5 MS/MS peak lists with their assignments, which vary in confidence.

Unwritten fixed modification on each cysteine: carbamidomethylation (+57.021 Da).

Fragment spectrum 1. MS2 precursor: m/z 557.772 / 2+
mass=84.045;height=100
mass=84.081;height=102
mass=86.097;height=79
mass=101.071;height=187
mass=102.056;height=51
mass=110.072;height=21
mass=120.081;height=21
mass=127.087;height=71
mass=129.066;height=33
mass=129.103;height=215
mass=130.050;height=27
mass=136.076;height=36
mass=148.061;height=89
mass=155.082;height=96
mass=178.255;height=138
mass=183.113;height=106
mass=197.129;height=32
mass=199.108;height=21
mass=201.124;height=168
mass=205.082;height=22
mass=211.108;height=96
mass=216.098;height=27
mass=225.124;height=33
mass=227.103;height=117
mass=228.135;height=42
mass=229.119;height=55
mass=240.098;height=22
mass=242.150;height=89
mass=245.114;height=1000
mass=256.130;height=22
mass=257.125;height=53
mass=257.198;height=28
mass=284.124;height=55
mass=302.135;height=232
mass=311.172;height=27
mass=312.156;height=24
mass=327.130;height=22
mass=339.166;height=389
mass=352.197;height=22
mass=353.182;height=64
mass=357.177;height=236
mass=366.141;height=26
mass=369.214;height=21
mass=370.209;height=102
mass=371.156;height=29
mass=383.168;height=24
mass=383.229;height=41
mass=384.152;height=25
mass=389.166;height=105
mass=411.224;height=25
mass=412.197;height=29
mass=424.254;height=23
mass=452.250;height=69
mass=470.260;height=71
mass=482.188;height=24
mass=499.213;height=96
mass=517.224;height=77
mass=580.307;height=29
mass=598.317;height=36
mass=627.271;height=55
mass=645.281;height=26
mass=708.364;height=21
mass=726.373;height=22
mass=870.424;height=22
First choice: EVQLQQSGPE
Posterior probability: 0.99
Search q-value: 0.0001 | Order taken from the database: E1-V2
Ions assigned:
mass=84.045;height=100 [immonium E-H2O]
mass=84.081;height=102 [unassigned]
mass=86.097;height=79 [immonium L/I]
mass=101.071;height=187 [immonium Q]
mass=102.056;height=51 [a1]
mass=110.072;height=21 [unassigned]
mass=120.081;height=21 [unassigned]
mass=127.087;height=71 [internal GP-CO]
mass=129.066;height=33 [unassigned]
mass=129.103;height=215 [unassigned]
mass=130.050;height=27 [y1-H2O]
mass=136.076;height=36 [unassigned]
mass=148.061;height=89 [y1]
mass=155.082;height=96 [internal GP]
mass=178.255;height=138 [unassigned]
mass=183.113;height=106 [unassigned]
mass=197.129;height=32 [unassigned]
mass=199.108;height=21 [unassigned]
mass=201.124;height=168 [a2]
mass=205.082;height=22 [unassigned]
mass=211.108;height=96 [b2-H2O]
mass=216.098;height=27 [internal QS]
mass=225.124;height=33 [unassigned]
mass=227.103;height=117 [y2-H2O]
mass=228.135;height=42 [internal VQ]
mass=229.119;height=55 [b2]
mass=240.098;height=22 [unassigned]
mass=242.150;height=89 [internal QL]
mass=245.114;height=1000 [y2]
mass=256.130;height=22 [unassigned]
mass=257.125;height=53 [internal QQ]
mass=257.198;height=28 [unassigned]
mass=284.124;height=55 [y3-H2O]
mass=302.135;height=232 [y3]
mass=311.172;height=27 [unassigned]
mass=312.156;height=24 [unassigned]
mass=327.130;height=22 [unassigned]
mass=339.166;height=389 [b3-H2O]
mass=352.197;height=22 [unassigned]
mass=353.182;height=64 [unassigned]
mass=357.177;height=236 [b3]
mass=366.141;height=26 [unassigned]
mass=369.214;height=21 [unassigned]
mass=370.209;height=102 [internal QLQ]
mass=371.156;height=29 [y4-H2O]
mass=383.168;height=24 [unassigned]
mass=383.229;height=41 [unassigned]
mass=384.152;height=25 [unassigned]
mass=389.166;height=105 [y4]
mass=411.224;height=25 [unassigned]
mass=412.197;height=29 [unassigned]
mass=424.254;height=23 [unassigned]
mass=452.250;height=69 [b4-H2O]
mass=470.260;height=71 [b4]
mass=482.188;height=24 [unassigned]
mass=499.213;height=96 [y5-H2O]
mass=517.224;height=77 [y5]
mass=580.307;height=29 [b5-H2O]
mass=598.317;height=36 [b5]
mass=627.271;height=55 [y6-H2O]
mass=645.281;height=26 [y6]
mass=708.364;height=21 [b6-H2O]
mass=726.373;height=22 [b6]
mass=870.424;height=22 [b8]

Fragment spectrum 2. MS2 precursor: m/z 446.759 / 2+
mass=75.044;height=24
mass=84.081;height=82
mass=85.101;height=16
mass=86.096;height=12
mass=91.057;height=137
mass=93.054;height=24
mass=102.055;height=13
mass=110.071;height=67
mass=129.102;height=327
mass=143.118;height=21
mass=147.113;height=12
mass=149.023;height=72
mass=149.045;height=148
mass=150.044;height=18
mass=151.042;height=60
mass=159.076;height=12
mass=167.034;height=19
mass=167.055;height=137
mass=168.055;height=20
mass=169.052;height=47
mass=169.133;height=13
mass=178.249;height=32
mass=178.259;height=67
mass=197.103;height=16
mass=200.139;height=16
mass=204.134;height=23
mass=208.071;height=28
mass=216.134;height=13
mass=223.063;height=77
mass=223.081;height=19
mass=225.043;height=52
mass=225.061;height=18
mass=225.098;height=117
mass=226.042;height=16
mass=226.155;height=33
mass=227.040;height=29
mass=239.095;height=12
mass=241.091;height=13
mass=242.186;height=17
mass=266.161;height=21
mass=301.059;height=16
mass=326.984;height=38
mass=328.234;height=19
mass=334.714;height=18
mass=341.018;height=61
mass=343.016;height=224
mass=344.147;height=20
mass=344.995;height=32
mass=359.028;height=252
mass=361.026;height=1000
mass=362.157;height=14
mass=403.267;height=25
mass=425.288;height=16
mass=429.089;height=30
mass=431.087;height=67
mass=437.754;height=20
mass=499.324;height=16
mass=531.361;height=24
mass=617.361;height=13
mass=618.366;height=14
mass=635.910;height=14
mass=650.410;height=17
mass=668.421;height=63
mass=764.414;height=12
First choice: SHHKAKGK
Posterior probability: 0.90
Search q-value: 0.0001 | Order taken from the database: S1-H2, A5-K6
Ions assigned:
mass=75.044;height=24 [unassigned]
mass=84.081;height=82 [immonium K-NH3]
mass=85.101;height=16 [unassigned]
mass=86.096;height=12 [unassigned]
mass=91.057;height=137 [unassigned]
mass=93.054;height=24 [unassigned]
mass=102.055;height=13 [unassigned]
mass=110.071;height=67 [immonium H]
mass=129.102;height=327 [y1-H2O]
mass=143.118;height=21 [unassigned]
mass=147.113;height=12 [y1]
mass=149.023;height=72 [unassigned]
mass=149.045;height=148 [unassigned]
mass=150.044;height=18 [unassigned]
mass=151.042;height=60 [unassigned]
mass=159.076;height=12 [unassigned]
mass=167.034;height=19 [unassigned]
mass=167.055;height=137 [unassigned]
mass=168.055;height=20 [unassigned]
mass=169.052;height=47 [unassigned]
mass=169.133;height=13 [unassigned]
mass=178.249;height=32 [unassigned]
mass=178.259;height=67 [unassigned]
mass=197.103;height=16 [a2]
mass=200.139;height=16 [unassigned]
mass=204.134;height=23 [y2]
mass=208.071;height=28 [unassigned]
mass=216.134;height=13 [unassigned]
mass=223.063;height=77 [unassigned]
mass=223.081;height=19 [unassigned]
mass=225.043;height=52 [unassigned]
mass=225.061;height=18 [unassigned]
mass=225.098;height=117 [b2]
mass=226.042;height=16 [unassigned]
mass=226.155;height=33 [unassigned]
mass=227.040;height=29 [unassigned]
mass=239.095;height=12 [unassigned]
mass=241.091;height=13 [unassigned]
mass=242.186;height=17 [unassigned]
mass=266.161;height=21 [unassigned]
mass=301.059;height=16 [unassigned]
mass=326.984;height=38 [unassigned]
mass=328.234;height=19 [unassigned]
mass=334.714;height=18 [y6²⁺]
mass=341.018;height=61 [unassigned]
mass=343.016;height=224 [unassigned]
mass=344.147;height=20 [b3-H2O]
mass=344.995;height=32 [unassigned]
mass=359.028;height=252 [unassigned]
mass=361.026;height=1000 [unassigned]
mass=362.157;height=14 [b3]
mass=403.267;height=25 [y4]
mass=425.288;height=16 [unassigned]
mass=429.089;height=30 [unassigned]
mass=431.087;height=67 [unassigned]
mass=437.754;height=20 [parent-H2O²⁺]
mass=499.324;height=16 [unassigned]
mass=531.361;height=24 [y5]
mass=617.361;height=13 [unassigned]
mass=618.366;height=14 [unassigned]
mass=635.910;height=14 [unassigned]
mass=650.410;height=17 [unassigned]
mass=668.421;height=63 [y6]
mass=764.414;height=12 [unassigned]

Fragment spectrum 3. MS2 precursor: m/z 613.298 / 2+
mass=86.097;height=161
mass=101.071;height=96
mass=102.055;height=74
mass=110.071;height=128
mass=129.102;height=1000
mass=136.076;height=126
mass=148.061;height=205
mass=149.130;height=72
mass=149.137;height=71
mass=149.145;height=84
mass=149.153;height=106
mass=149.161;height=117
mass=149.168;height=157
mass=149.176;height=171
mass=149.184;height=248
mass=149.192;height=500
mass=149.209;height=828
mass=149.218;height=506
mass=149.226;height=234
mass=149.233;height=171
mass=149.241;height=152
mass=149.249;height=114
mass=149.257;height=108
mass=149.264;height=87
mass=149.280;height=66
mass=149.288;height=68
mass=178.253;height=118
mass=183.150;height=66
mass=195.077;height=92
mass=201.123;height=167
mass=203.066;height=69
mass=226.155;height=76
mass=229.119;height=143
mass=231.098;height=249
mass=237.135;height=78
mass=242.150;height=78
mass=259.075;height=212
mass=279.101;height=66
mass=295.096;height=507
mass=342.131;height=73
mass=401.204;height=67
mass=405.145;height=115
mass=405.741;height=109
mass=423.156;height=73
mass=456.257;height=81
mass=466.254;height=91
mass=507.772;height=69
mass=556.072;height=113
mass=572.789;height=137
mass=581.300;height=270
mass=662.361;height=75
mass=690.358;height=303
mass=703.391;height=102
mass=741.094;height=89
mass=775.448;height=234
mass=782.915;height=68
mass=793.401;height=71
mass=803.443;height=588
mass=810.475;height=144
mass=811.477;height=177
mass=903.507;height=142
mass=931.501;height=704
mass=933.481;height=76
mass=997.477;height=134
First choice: VEARYALQM[Oxidation]E
Posterior probability: 0.99
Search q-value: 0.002 | Organism: Homo sapiens | Order taken from the database: V1-E2, A3-R4, Y5-A6
Ions assigned:
mass=86.097;height=161 [immonium L/I]
mass=101.071;height=96 [immonium Q]
mass=102.055;height=74 [immonium E]
mass=110.071;height=128 [unassigned]
mass=129.102;height=1000 [unassigned]
mass=136.076;height=126 [immonium Y]
mass=148.061;height=205 [y1]
mass=149.130;height=72 [unassigned]
mass=149.137;height=71 [unassigned]
mass=149.145;height=84 [unassigned]
mass=149.153;height=106 [unassigned]
mass=149.161;height=117 [unassigned]
mass=149.168;height=157 [unassigned]
mass=149.176;height=171 [unassigned]
mass=149.184;height=248 [unassigned]
mass=149.192;height=500 [unassigned]
mass=149.209;height=828 [unassigned]
mass=149.218;height=506 [unassigned]
mass=149.226;height=234 [unassigned]
mass=149.233;height=171 [unassigned]
mass=149.241;height=152 [unassigned]
mass=149.249;height=114 [unassigned]
mass=149.257;height=108 [unassigned]
mass=149.264;height=87 [unassigned]
mass=149.280;height=66 [unassigned]
mass=149.288;height=68 [unassigned]
mass=178.253;height=118 [unassigned]
mass=183.150;height=66 [unassigned]
mass=195.077;height=92 [unassigned]
mass=201.123;height=167 [a2]
mass=203.066;height=69 [unassigned]
mass=226.155;height=76 [unassigned]
mass=229.119;height=143 [b2]
mass=231.098;height=249 [y2-CH4SO]
mass=237.135;height=78 [unassigned]
mass=242.150;height=78 [unassigned]
mass=259.075;height=212 [unassigned]
mass=279.101;height=66 [unassigned]
mass=295.096;height=507 [y2]
mass=342.131;height=73 [unassigned]
mass=401.204;height=67 [unassigned]
mass=405.145;height=115 [y3-H2O]
mass=405.741;height=109 [unassigned]
mass=423.156;height=73 [y3]
mass=456.257;height=81 [b4]
mass=466.254;height=91 [b8²⁺]
mass=507.772;height=69 [unassigned]
mass=556.072;height=113 [unassigned]
mass=572.789;height=137 [unassigned]
mass=581.300;height=270 [parent-CH4SO²⁺]
mass=662.361;height=75 [a6]
mass=690.358;height=303 [b6]
mass=703.391;height=102 [unassigned]
mass=741.094;height=89 [unassigned]
mass=775.448;height=234 [a7]
mass=782.915;height=68 [unassigned]
mass=793.401;height=71 [unassigned]
mass=803.443;height=588 [b7]
mass=810.475;height=144 [unassigned]
mass=811.477;height=177 [unassigned]
mass=903.507;height=142 [a8]
mass=931.501;height=704 [b8]
mass=933.481;height=76 [y8-CH4SO]
mass=997.477;height=134 [y8]

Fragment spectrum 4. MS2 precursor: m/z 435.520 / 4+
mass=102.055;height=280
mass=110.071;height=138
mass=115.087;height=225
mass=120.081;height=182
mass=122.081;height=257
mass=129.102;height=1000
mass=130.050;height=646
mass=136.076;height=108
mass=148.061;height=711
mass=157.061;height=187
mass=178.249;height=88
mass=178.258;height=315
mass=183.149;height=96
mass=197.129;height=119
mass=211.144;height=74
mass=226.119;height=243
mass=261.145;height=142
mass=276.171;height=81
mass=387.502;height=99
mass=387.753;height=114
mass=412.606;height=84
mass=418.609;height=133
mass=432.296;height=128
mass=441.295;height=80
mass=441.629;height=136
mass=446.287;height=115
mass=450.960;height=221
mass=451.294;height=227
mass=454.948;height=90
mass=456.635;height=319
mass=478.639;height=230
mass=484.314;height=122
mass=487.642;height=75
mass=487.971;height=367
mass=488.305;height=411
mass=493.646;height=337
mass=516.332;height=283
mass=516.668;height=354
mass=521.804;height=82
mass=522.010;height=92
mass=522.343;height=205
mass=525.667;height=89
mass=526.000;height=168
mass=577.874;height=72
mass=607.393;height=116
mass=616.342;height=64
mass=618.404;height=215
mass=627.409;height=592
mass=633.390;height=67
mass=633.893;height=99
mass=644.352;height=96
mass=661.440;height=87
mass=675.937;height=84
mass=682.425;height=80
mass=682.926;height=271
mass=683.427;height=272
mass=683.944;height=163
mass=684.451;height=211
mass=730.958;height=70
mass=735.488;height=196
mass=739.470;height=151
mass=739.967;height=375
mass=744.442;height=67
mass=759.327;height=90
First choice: [Gln->pyro-Glu]-QLLRLKKYKVPQLE
Posterior probability: 0.99
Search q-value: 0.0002 | Organism: Bos taurus | Order taken from the database: Q1-L5, Y8-K9
Ions assigned:
mass=102.055;height=280 [immonium E]
mass=110.071;height=138 [unassigned]
mass=115.087;height=225 [unassigned]
mass=120.081;height=182 [unassigned]
mass=122.081;height=257 [unassigned]
mass=129.102;height=1000 [unassigned]
mass=130.050;height=646 [y1-H2O]
mass=136.076;height=108 [immonium Y]
mass=148.061;height=711 [y1]
mass=157.061;height=187 [unassigned]
mass=178.249;height=88 [unassigned]
mass=178.258;height=315 [unassigned]
mass=183.149;height=96 [unassigned]
mass=197.129;height=119 [a2]
mass=211.144;height=74 [unassigned]
mass=226.119;height=243 [unassigned]
mass=261.145;height=142 [y2]
mass=276.171;height=81 [unassigned]
mass=387.502;height=99 [unassigned]
mass=387.753;height=114 [unassigned]
mass=412.606;height=84 [unassigned]
mass=418.609;height=133 [b10³⁺]
mass=432.296;height=128 [b7²⁺]
mass=441.295;height=80 [unassigned]
mass=441.629;height=136 [unassigned]
mass=446.287;height=115 [unassigned]
mass=450.960;height=221 [b11³⁺]
mass=451.294;height=227 [b11³⁺+i]
mass=454.948;height=90 [unassigned]
mass=456.635;height=319 [unassigned]
mass=478.639;height=230 [unassigned]
mass=484.314;height=122 [unassigned]
mass=487.642;height=75 [unassigned]
mass=487.971;height=367 [unassigned]
mass=488.305;height=411 [unassigned]
mass=493.646;height=337 [b12³⁺]
mass=516.332;height=283 [unassigned]
mass=516.668;height=354 [unassigned]
mass=521.804;height=82 [unassigned]
mass=522.010;height=92 [unassigned]
mass=522.343;height=205 [unassigned]
mass=525.667;height=89 [unassigned]
mass=526.000;height=168 [unassigned]
mass=577.874;height=72 [b9²⁺]
mass=607.393;height=116 [b5]
mass=616.342;height=64 [unassigned]
mass=618.404;height=215 [b10-H2O²⁺]
mass=627.409;height=592 [b10²⁺]
mass=633.390;height=67 [unassigned]
mass=633.893;height=99 [unassigned]
mass=644.352;height=96 [unassigned]
mass=661.440;height=87 [unassigned]
mass=675.937;height=84 [b11²⁺]
mass=682.425;height=80 [unassigned]
mass=682.926;height=271 [unassigned]
mass=683.427;height=272 [unassigned]
mass=683.944;height=163 [unassigned]
mass=684.451;height=211 [unassigned]
mass=730.958;height=70 [b12-H2O²⁺]
mass=735.488;height=196 [b6]
mass=739.470;height=151 [unassigned]
mass=739.967;height=375 [b12²⁺]
mass=744.442;height=67 [unassigned]
mass=759.327;height=90 [unassigned]

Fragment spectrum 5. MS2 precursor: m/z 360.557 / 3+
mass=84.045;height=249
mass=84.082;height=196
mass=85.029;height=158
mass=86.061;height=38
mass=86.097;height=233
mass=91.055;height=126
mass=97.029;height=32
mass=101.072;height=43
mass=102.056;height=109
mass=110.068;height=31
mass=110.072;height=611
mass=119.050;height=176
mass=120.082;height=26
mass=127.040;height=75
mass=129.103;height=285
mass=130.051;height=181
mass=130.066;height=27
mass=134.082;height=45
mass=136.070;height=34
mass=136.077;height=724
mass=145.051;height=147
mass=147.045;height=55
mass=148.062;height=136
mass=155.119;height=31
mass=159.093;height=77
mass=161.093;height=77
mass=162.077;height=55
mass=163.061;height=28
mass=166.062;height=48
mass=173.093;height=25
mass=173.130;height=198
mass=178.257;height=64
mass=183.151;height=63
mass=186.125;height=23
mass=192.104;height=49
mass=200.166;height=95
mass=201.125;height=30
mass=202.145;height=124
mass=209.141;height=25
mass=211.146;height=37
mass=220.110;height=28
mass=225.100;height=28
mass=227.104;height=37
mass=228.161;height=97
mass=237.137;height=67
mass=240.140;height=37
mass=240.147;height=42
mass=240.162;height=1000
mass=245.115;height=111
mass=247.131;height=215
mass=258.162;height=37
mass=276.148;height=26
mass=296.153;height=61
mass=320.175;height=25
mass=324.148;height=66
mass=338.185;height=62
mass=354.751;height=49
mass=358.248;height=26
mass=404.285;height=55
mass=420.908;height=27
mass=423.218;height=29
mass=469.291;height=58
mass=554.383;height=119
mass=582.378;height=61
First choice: QRKIPLVPE
Posterior probability: 0.65
Ions assigned:
mass=84.045;height=249 [immonium E-H2O]
mass=84.082;height=196 [immonium K-NH3]
mass=85.029;height=158 [unassigned]
mass=86.061;height=38 [unassigned]
mass=86.097;height=233 [immonium L/I]
mass=91.055;height=126 [unassigned]
mass=97.029;height=32 [unassigned]
mass=101.072;height=43 [a1]
mass=102.056;height=109 [immonium E]
mass=110.068;height=31 [unassigned]
mass=110.072;height=611 [unassigned]
mass=119.050;height=176 [unassigned]
mass=120.082;height=26 [unassigned]
mass=127.040;height=75 [unassigned]
mass=129.103;height=285 [unassigned]
mass=130.051;height=181 [y1-H2O]
mass=130.066;height=27 [unassigned]
mass=134.082;height=45 [b2-H2O²⁺]
mass=136.070;height=34 [unassigned]
mass=136.077;height=724 [unassigned]
mass=145.051;height=147 [unassigned]
mass=147.045;height=55 [unassigned]
mass=148.062;height=136 [y1]
mass=155.119;height=31 [unassigned]
mass=159.093;height=77 [unassigned]
mass=161.093;height=77 [unassigned]
mass=162.077;height=55 [unassigned]
mass=163.061;height=28 [unassigned]
mass=166.062;height=48 [unassigned]
mass=173.093;height=25 [unassigned]
mass=173.130;height=198 [unassigned]
mass=178.257;height=64 [unassigned]
mass=183.151;height=63 [unassigned]
mass=186.125;height=23 [unassigned]
mass=192.104;height=49 [unassigned]
mass=200.166;height=95 [unassigned]
mass=201.125;height=30 [unassigned]
mass=202.145;height=124 [unassigned]
mass=209.141;height=25 [unassigned]
mass=211.146;height=37 [unassigned]
mass=220.110;height=28 [unassigned]
mass=225.100;height=28 [unassigned]
mass=227.104;height=37 [y2-H2O]
mass=228.161;height=97 [unassigned]
mass=237.137;height=67 [unassigned]
mass=240.140;height=37 [unassigned]
mass=240.147;height=42 [unassigned]
mass=240.162;height=1000 [unassigned]
mass=245.115;height=111 [y2]
mass=247.131;height=215 [unassigned]
mass=258.162;height=37 [unassigned]
mass=276.148;height=26 [unassigned]
mass=296.153;height=61 [unassigned]
mass=320.175;height=25 [unassigned]
mass=324.148;height=66 [unassigned]
mass=338.185;height=62 [unassigned]
mass=354.751;height=49 [unassigned]
mass=358.248;height=26 [unassigned]
mass=404.285;height=55 [unassigned]
mass=420.908;height=27 [unassigned]
mass=423.218;height=29 [unassigned]
mass=469.291;height=58 [unassigned]
mass=554.383;height=119 [unassigned]
mass=582.378;height=61 [unassigned]

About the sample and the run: The sample was obtained from Homo sapiens. The sample: material: cell lysate affinity pull-down; extract: anti-HA pull-down. Cleaved with Glu-C. How were the spectra acquired? On Orbitrap Fusion Lumos, using HCD.